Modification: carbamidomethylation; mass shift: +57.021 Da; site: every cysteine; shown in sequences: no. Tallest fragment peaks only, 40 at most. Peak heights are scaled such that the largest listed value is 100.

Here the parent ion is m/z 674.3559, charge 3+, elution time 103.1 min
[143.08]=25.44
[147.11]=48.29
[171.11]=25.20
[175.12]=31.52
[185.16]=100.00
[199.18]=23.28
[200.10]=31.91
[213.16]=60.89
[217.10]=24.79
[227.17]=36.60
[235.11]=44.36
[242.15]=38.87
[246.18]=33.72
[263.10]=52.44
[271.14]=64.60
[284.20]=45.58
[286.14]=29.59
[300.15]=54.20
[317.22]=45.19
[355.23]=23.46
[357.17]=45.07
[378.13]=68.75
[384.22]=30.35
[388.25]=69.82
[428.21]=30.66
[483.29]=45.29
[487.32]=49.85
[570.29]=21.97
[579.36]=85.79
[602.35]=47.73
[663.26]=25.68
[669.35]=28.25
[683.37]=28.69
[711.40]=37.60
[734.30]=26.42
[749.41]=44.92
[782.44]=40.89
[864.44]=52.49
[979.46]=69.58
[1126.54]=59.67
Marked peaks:
y1+ +K	147.11
y2+ +V	246.18
y3+ +A	317.22
y4+ +A	388.25
y5+ +V	487.32
y6+ +D	602.35
y7+ +F	749.41
y8+ +D	864.44
y9+ +D	979.46
y10+ +F	1126.54
b2+ +IV	213.16
b3+ +A	284.20
b4+ +A	355.23
b5+ +Q	483.29
b7+ +ID	711.40
b8+ +A	782.44
a2+	185.16
internal-AA	143.08
internal-VA	171.11
internal-AQ	200.10
internal-FD-CO	235.11
internal-QI	242.15
internal-FD	263.10
internal-AAQ	271.14
internal-DVA	286.14
internal-IDA	300.15
internal-QID	357.17
internal-FDD	378.13
internal-AAQI	384.22
internal-AQID	428.21
Candidate: IVAAQIDAIFDDFDVAAVK
Assignment confidence: 99%
Modified residues: none | Elemental formula: C93H145N21O29 | Theoretical neutral mass: 2020.0517 Da | Precursor error: -2.9 ppm | Taxon: Nitrospira moscoviensis | Order not fixed by the main ion series: I1-V2, I6-D7

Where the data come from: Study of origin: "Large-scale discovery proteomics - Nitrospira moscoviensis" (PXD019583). Sample: Nitrospira moscoviensis. Recorded for this sample: run type: fraction series; strain: M-1; genome: NZ_CP011801.1; material: cells; medium: NOB mineral salts medium with nitrite; setting: membrane bioreactor, steady state; extract: soluble protein fraction, high pH reversed-phase fractionated; fraction: high pH fraction 8. Proteins were proteolysed with trypsin. Data acquired on Q Exactive.